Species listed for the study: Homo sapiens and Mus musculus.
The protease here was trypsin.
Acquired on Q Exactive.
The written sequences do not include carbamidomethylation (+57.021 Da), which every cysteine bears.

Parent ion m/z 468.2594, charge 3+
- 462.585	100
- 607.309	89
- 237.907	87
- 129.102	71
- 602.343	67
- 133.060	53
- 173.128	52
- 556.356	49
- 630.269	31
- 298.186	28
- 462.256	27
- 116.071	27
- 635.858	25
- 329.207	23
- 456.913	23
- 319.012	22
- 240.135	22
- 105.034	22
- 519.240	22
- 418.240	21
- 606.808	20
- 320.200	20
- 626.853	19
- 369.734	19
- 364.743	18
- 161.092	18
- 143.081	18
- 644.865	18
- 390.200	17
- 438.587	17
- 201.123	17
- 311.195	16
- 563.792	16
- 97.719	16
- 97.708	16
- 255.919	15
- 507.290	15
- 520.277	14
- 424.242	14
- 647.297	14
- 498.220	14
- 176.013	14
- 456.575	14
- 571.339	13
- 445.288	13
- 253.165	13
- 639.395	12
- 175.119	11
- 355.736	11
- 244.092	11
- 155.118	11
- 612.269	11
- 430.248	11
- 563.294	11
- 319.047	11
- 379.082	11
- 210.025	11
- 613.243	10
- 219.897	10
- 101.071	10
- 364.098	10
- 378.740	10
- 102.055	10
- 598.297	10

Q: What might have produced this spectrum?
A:
  LRGTKTVQEKEN 99%

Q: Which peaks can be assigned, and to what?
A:
101.071	immonium Q
102.055	immonium E
133.060	y1
244.092	y2-18
253.165	b2-17
320.200	b6-18^2
329.207	b6^2
369.734	b7-18^2
378.740	b7^2
390.200	y3
462.256	p-18^3
462.585	p-17^3
507.290	b9^2
519.240	y4
556.356	b5
571.339	b10^2
626.853	b11-18^2
630.269	y5-17
635.858	b11^2
639.395	b6-18
647.297	y5

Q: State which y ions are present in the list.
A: y1, y3, y4 and y5.

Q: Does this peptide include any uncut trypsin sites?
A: 3, C-terminal to R2, K5 and K10.